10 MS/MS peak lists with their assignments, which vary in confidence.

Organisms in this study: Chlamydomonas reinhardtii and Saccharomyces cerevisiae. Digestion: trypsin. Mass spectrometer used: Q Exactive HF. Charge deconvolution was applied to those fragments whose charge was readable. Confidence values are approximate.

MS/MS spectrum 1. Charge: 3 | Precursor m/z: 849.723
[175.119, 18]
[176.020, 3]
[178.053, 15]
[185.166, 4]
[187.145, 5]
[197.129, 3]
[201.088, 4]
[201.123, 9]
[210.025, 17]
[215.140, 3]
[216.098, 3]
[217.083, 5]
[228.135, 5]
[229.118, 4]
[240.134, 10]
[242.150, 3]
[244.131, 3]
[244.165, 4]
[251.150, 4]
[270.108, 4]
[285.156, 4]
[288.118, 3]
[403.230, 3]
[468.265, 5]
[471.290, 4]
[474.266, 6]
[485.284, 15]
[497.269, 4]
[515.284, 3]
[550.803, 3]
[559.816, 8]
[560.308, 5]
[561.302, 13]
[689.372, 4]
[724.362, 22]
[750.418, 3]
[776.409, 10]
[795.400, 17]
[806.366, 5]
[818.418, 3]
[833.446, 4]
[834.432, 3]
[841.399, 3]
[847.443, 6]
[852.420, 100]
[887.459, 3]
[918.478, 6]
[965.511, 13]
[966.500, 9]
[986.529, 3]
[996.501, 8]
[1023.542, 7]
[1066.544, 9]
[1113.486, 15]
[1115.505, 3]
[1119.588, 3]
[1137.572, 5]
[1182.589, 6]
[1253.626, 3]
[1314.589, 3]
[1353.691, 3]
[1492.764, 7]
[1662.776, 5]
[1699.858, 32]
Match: GTVGSIDNDM[Oxidation]STTDATIGAYSALDR (0.99)
Elemental formula: C103H167N29O44S
Calculated monoisotopic mass: 2546.1442 Da
Share of listed intensity explained: 51%
Backbone bonds with an ion: 11 of 24
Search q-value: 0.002
Annotation: 175.119 [y1] | 403.230 [y3] | 474.266 [y4] | 561.302 [y5] | 724.362 [y6] | 795.400 [y7] | 852.420 [y8] | 965.511 [y9] | 1066.544 [y10] | 1137.572 [y11] | 515.284 [b6] | 1119.588 [y11-H2O] | 240.134 [b3-H2O] | 497.269 [b6-H2O] | 187.145 [internal TI-CO] | 197.129 [internal TI-H2O] | 201.123 [internal TV] | 215.140 [internal TI] | 217.083 [internal TD] | 229.118 [internal ID] | 242.150 [internal IGA] | 244.131 [internal VGS] | 270.108 [internal TDA-H2O] | 288.118 [internal TDA]

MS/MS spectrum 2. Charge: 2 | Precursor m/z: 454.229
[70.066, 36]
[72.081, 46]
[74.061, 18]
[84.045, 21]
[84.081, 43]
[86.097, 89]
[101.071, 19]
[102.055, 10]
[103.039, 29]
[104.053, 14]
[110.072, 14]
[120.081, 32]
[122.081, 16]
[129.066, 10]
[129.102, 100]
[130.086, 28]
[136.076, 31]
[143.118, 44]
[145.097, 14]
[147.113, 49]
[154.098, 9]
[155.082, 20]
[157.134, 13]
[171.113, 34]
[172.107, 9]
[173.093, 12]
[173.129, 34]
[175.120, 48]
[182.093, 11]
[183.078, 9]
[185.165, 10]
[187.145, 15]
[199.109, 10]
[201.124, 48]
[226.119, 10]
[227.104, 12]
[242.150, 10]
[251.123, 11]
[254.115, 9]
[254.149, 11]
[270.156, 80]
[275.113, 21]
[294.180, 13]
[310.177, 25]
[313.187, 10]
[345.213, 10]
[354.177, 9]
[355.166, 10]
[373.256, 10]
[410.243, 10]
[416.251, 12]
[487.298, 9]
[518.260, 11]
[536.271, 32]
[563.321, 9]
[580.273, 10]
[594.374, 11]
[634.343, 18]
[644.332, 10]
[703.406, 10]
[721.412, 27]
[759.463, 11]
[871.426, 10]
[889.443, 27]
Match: QAATP[Oxidation]EFK (0.35)
Annotation: 147.113 [y1] | 294.180 [y2] | 536.271 [y4] | 129.102 [y1-H2O] | 130.086 [y1-NH3] | 518.260 [y4-H2O] | 182.093 [b2-H2O] | 183.078 [b2-NH3] | 254.115 [b3-NH3] | 354.177 [b4-H2O] | 355.166 [b4-NH3] | 101.071 [a1] | 172.107 [a2] | 70.066 [immonium P] | 74.061 [immonium T] | 84.045 [immonium E-H2O] | 84.081 [immonium K-NH3] | 102.055 [immonium E] | 120.081 [immonium F]

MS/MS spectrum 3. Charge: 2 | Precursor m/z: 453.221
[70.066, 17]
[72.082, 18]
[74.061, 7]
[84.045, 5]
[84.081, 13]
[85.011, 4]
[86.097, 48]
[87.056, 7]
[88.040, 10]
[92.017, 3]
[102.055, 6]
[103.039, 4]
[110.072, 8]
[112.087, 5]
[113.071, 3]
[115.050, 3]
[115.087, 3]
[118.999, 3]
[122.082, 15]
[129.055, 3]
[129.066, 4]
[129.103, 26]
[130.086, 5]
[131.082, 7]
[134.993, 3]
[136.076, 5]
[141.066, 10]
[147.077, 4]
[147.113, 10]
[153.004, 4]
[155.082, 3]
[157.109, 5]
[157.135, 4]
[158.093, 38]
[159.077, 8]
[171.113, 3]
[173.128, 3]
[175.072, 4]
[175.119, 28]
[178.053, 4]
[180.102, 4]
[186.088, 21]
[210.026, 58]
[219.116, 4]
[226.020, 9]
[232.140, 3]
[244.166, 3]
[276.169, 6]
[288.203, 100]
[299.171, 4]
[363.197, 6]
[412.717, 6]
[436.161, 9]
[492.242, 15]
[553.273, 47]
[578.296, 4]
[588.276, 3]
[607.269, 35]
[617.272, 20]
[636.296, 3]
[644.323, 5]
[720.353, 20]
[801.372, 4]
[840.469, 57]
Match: NAIDESTR (0.99)
Elemental formula: C35H60N12O16
Calculated monoisotopic mass: 904.4250 Da
Share of listed intensity explained: 33%
Backbone bonds with an ion: 6 of 7
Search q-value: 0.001
Annotation: 175.119 [y1] | 276.169 [y2] | 363.197 [y3] | 492.242 [y4] | 607.269 [y5] | 720.353 [y6] | 186.088 [b2] | 299.171 [b3] | 157.109 [y1-H2O] | 87.056 [a1] | 158.093 [a2] | 74.061 [immonium T] | 84.045 [immonium E-H2O] | 86.097 [immonium L/I] | 88.040 [immonium D] | 102.055 [immonium E] | 112.087 [immonium R-NH3]

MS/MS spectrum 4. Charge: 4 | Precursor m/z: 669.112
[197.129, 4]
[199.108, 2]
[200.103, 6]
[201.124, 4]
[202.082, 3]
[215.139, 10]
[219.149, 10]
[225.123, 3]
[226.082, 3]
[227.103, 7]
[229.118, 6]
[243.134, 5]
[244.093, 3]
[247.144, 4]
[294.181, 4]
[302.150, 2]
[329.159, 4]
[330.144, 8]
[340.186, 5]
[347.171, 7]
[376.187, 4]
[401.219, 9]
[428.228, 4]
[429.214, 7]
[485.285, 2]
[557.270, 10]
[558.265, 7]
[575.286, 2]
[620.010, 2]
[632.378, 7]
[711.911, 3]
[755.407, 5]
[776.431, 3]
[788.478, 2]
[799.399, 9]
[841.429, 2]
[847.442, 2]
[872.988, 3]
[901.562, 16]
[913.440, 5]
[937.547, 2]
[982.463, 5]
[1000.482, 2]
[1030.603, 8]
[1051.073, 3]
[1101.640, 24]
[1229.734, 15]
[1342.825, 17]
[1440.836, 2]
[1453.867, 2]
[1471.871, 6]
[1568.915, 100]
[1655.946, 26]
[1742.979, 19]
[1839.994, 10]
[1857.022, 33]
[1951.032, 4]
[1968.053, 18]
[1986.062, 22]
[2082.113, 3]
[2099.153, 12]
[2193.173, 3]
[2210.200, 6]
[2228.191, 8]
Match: QAFVELENSSPELKAELRPLQFK (0.99)
Elemental formula: C121H193N31O37
Calculated monoisotopic mass: 2672.4174 Da
Share of listed intensity explained: 88%
Backbone bonds with an ion: 18 of 22
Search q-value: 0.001
Annotation: 294.181 [y2] | 632.378 [y5] | 788.478 [y6] | 901.562 [y7] | 1030.603 [y8] | 1101.640 [y9] | 1229.734 [y10] | 1342.825 [y11] | 1471.871 [y12] | 1568.915 [y13] | 1655.946 [y14] | 1742.979 [y15] | 1857.022 [y16] | 1986.062 [y17] | 2099.153 [y18] | 2228.191 [y19] | 776.431 [y20³⁺] | 200.103 [b2] | 347.171 [b3] | 575.286 [b5] | 1839.994 [y16-NH3] | 1968.053 [y17-H2O] | 2082.113 [y18-NH3] | 329.159 [b3-H2O] | 330.144 [b3-NH3] | 428.228 [b4-H2O] | 429.214 [b4-NH3] | 557.270 [b5-H2O] | 799.399 [b7-H2O] | 913.440 [b8-H2O] | 1000.482 [b9-H2O] | 199.108 [internal PE-CO] | 201.124 [internal VE-CO] | 202.082 [internal NS] | 215.139 [internal EL-CO] | 219.149 [internal FV-CO] | 225.123 [internal EL-H2O] | 226.082 [internal EN-H2O] | 227.103 [internal PE] | 229.118 [internal VE] | 243.134 [internal EL] | 244.093 [internal EN] | 247.144 [internal FV] | 340.186 [internal PEL] | 376.187 [internal FVE]

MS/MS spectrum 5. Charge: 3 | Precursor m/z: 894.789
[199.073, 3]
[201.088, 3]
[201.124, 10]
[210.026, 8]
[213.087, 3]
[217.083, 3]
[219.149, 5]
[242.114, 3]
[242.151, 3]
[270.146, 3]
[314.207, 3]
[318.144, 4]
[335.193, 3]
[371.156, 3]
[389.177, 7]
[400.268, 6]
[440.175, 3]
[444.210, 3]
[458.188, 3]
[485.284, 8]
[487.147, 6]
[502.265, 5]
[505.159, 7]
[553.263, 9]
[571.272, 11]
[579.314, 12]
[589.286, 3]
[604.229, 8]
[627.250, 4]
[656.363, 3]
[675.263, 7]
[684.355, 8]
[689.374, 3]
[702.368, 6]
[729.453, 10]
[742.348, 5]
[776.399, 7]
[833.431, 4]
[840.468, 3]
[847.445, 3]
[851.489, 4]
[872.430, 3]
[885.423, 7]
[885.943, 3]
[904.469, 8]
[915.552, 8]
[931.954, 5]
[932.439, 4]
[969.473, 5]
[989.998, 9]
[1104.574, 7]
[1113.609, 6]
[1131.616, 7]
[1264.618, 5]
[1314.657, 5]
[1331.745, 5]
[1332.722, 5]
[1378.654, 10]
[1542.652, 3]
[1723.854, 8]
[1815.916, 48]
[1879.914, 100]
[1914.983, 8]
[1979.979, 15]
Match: SATESLLVPGYALNC[Carbamidomethyl]TVASQAM[Oxidation]PKR isolated at M+2 (0.90)
Elemental formula: C114H190N32O38S2
Calculated monoisotopic mass: 2679.3360 Da
Share of listed intensity explained: 53%
Backbone bonds with an ion: 10 of 24
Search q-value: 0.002
Annotation: 400.268 [y3] | 833.431 [y7] | 904.469 [y8] | 502.265 [y9²⁺] | 1104.574 [y10] | 1264.618 [y11] | 1378.654 [y12] | 1879.914 [y17] | 989.998 [y18²⁺] | 589.286 [b6] | 702.368 [b7] | 840.468 [y8-CH4SO] | 1314.657 [y12-CH4SO] | 1815.916 [y17-CH4SO] | 931.954 [y17-NH3²⁺] | 1914.983 [y18-CH4SO] | 242.114 [b3-H2O] | 371.156 [b4-H2O] | 458.188 [b5-H2O] | 571.272 [b6-H2O] | 684.355 [b7-H2O] | 314.207 [internal SLL] | 318.144 [internal PGY]

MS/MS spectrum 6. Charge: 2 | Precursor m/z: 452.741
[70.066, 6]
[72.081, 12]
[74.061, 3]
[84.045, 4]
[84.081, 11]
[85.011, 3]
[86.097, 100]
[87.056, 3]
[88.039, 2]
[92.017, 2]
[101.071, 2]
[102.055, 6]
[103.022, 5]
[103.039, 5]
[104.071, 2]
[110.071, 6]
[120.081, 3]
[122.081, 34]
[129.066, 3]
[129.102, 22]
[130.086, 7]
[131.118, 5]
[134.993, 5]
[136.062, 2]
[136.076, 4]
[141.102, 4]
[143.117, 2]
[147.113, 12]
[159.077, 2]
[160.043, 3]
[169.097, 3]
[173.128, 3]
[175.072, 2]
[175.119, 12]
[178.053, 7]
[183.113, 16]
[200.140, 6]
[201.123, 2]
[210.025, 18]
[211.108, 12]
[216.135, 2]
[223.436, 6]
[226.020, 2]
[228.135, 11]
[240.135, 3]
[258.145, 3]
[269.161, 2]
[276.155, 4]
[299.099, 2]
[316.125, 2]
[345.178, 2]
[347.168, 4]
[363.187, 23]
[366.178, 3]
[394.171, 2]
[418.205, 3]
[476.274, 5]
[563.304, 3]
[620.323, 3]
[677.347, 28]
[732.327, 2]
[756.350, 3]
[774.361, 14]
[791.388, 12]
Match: LNGGSISEK (0.99)
Elemental formula: C37H65N11O15
Calculated monoisotopic mass: 903.4662 Da
Share of listed intensity explained: 62%
Backbone bonds with an ion: 8 of 8
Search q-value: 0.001
Annotation: 147.113 [y1] | 276.155 [y2] | 363.187 [y3] | 476.274 [y4] | 563.304 [y5] | 620.323 [y6] | 677.347 [y7] | 791.388 [y8] | 228.135 [b2] | 129.102 [y1-H2O] | 130.086 [y1-NH3] | 258.145 [y2-H2O] | 345.178 [y3-H2O] | 774.361 [y8-NH3] | 211.108 [b2-NH3] | 200.140 [a2] | 173.128 [internal SI-CO] | 183.113 [internal SI-H2O] | 201.123 [internal SI] | 316.125 [internal NGGS] | 84.045 [immonium E-H2O] | 84.081 [immonium K-NH3] | 86.097 [immonium L/I] | 87.056 [immonium N] | 102.055 [immonium E]

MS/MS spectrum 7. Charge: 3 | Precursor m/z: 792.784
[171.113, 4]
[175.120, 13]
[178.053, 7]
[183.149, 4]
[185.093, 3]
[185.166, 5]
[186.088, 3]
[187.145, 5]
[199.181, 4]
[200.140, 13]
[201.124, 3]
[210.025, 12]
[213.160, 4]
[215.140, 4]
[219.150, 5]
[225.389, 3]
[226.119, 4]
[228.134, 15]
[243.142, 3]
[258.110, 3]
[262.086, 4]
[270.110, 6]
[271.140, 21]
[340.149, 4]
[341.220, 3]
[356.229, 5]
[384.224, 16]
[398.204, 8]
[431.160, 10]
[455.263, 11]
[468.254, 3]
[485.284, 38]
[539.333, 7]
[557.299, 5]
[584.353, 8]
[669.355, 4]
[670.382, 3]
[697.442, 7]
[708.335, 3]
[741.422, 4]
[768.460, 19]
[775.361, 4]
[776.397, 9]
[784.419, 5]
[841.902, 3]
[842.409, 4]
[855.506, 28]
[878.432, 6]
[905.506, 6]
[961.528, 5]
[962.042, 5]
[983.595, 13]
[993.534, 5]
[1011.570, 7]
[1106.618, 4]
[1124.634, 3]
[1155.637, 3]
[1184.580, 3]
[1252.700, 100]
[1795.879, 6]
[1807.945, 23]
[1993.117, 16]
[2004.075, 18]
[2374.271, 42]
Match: [Carbamyl]-INIALNKNSIPGDKSALVPGGVR (0.85)
Elemental formula: C103H178N32O32
Calculated monoisotopic mass: 2375.3285 Da
Share of listed intensity explained: 61%
Backbone bonds with an ion: 13 of 22
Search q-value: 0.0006
Annotation: 175.120 [y1] | 485.284 [y5] | 243.142 [y5²⁺] | 584.353 [y6] | 697.442 [y7] | 768.460 [y8] | 855.506 [y9] | 983.595 [y10] | 1155.637 [y12] | 1252.700 [y13] | 961.528 [y19²⁺] | 1993.117 [y20] | 271.140 [b2] | 384.224 [b3] | 455.263 [b4] | 1011.570 [b9] | 1124.634 [b10] | 468.254 [y5-NH3] | 993.534 [b9-H2O] | 1106.618 [b10-H2O] | 356.229 [a3] | 185.166 [internal LV-CO] | 200.140 [internal NI-CO] | 201.124 [internal SI] | 213.160 [internal LV] | 228.134 [internal NI] | 270.110 [internal PGD] | 398.204 [internal PGDK]

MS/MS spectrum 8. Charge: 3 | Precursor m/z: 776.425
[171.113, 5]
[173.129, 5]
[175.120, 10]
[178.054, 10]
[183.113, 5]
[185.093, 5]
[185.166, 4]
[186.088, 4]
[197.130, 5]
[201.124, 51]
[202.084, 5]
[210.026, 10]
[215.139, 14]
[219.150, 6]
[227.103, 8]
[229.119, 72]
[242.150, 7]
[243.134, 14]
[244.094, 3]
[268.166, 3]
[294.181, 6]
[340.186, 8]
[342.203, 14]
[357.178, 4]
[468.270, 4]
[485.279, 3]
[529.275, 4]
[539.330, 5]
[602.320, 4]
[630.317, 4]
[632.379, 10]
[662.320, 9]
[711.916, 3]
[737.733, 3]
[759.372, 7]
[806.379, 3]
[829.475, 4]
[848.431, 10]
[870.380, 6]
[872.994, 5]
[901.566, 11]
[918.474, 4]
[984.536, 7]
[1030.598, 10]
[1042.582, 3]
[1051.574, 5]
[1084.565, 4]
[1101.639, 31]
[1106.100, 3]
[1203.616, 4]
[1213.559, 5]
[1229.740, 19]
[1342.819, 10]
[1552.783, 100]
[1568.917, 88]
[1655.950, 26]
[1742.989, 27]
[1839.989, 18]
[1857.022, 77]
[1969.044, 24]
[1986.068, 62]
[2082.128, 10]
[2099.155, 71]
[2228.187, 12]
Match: VELENSSPELKAELRPLQFK (0.99)
Elemental formula: C104H171N27O33
Calculated monoisotopic mass: 2326.2533 Da
Share of listed intensity explained: 73%
Backbone bonds with an ion: 15 of 19
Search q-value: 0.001
Annotation: 294.181 [y2] | 268.166 [y4²⁺] | 632.379 [y5] | 901.566 [y7] | 1030.598 [y8] | 1101.639 [y9] | 1229.740 [y10] | 1342.819 [y11] | 1568.917 [y13] | 1655.950 [y14] | 1742.989 [y15] | 1857.022 [y16] | 1986.068 [y17] | 2099.155 [y18] | 2228.187 [y19] | 229.119 [b2] | 342.203 [b3] | 1839.989 [y16-NH3] | 1969.044 [y17-NH3] | 984.536 [y17-H2O²⁺] | 2082.128 [y18-NH3] | 201.124 [a2] | 185.093 [internal SP] | 202.084 [internal NS] | 215.139 [internal EL-CO] | 227.103 [internal PE] | 242.150 [internal LQ] | 243.134 [internal EL] | 244.094 [internal EN] | 340.186 [internal PEL] | 357.178 [internal LEN]

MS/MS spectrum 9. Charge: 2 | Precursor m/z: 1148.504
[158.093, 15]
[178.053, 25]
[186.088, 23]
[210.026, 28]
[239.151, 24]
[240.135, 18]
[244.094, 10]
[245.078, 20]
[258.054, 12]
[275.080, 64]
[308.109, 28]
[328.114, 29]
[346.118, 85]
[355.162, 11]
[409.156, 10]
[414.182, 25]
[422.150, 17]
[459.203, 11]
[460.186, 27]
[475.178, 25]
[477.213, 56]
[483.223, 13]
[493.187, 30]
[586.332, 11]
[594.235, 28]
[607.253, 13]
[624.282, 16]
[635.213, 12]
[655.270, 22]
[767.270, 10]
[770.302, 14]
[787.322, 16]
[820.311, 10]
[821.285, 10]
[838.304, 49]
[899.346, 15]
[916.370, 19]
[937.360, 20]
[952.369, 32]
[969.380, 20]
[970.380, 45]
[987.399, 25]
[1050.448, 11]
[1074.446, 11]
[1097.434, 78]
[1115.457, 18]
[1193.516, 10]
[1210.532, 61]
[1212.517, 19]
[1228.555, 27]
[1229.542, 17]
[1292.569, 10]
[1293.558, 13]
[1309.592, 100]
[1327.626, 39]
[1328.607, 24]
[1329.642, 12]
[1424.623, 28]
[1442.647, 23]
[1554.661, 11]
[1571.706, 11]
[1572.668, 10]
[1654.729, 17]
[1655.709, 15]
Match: QKDQGDDEAQLVDETFC[Carbamidomethyl]NAL (0.99)
Elemental formula: C94H146N26O39S
Calculated monoisotopic mass: 2294.9961 Da
Share of listed intensity explained: 74%
Backbone bonds with an ion: 10 of 19
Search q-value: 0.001
Annotation: 477.213 [y4] | 624.282 [y5] | 969.380 [y8] | 1309.592 [y11] | 787.322 [b7] | 916.370 [b8] | 987.399 [b9] | 1115.457 [b10] | 1228.555 [b11] | 1327.626 [b12] | 1442.647 [b13] | 1571.706 [b14] | 459.203 [y4-H2O] | 460.186 [y4-NH3] | 607.253 [y5-NH3] | 952.369 [y8-NH3] | 1050.448 [y9-H2O] | 1292.569 [y11-NH3] | 239.151 [b2-H2O] | 240.135 [b2-NH3] | 355.162 [b3-NH3] | 483.223 [b4-NH3] | 655.270 [b6-NH3] | 770.302 [b7-NH3] | 899.346 [b8-NH3] | 970.380 [b9-NH3] | 1097.434 [b10-H2O] | 1210.532 [b11-H2O] | 1424.623 [b13-H2O] | 1554.661 [b14-NH3] | 1654.729 [b15-H2O] | 1655.709 [b15-NH3] | 1074.446 [b19-NH3²⁺] | 158.093 [internal QG-CO] | 186.088 [internal QG] | 244.094 [internal DQ] | 245.078 [internal DE] | 275.080 [internal C[Carbamidomethyl]N] | 308.109 [internal FC[Carbamidomethyl]] | 346.118 [internal C[Carbamidomethyl]NA] | 409.156 [internal TFC[Carbamidomethyl]] | 422.150 [internal FC[Carbamidomethyl]N] | 493.187 [internal FC[Carbamidomethyl]NA]

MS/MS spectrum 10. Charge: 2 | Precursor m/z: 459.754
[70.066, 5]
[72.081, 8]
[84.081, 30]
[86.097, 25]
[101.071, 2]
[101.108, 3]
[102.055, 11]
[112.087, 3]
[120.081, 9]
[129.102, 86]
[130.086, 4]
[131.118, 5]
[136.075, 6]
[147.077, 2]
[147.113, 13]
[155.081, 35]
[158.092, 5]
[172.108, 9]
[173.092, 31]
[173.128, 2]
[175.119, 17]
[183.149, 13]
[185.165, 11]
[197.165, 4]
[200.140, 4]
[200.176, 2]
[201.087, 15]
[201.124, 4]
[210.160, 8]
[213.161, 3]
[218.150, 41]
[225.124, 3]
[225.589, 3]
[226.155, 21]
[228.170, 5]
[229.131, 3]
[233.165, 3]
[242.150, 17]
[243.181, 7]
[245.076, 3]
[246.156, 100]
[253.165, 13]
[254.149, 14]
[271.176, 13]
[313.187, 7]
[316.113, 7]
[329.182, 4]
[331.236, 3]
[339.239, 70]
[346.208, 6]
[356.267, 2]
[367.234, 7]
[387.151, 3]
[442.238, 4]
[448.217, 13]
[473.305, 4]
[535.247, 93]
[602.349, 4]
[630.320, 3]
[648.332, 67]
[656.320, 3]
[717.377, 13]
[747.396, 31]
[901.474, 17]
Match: [Carbamyl]-KVISSDAR (0.90)
Elemental formula: C37H67N13O14
Calculated monoisotopic mass: 917.4930 Da
Share of listed intensity explained: 50%
Backbone bonds with an ion: 6 of 7
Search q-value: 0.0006
Annotation: 175.119 [y1] | 246.156 [y2] | 448.217 [y4] | 535.247 [y5] | 648.332 [y6] | 747.396 [y7] | 172.108 [b1] | 271.176 [b2] | 158.092 [y1-NH3] | 229.131 [y2-NH3] | 630.320 [y6-H2O] | 253.165 [b2-H2O] | 254.149 [b2-NH3] | 367.234 [b3-NH3] | 656.320 [b6-NH3] | 243.181 [a2] | 356.267 [a3] | 173.128 [internal IS-CO] | 185.165 [internal VI-CO] | 201.124 [internal IS] | 213.161 [internal VI] | 72.081 [immonium V] | 84.081 [immonium K-NH3] | 86.097 [immonium L/I] | 101.108 [immonium K] | 112.087 [immonium R-NH3]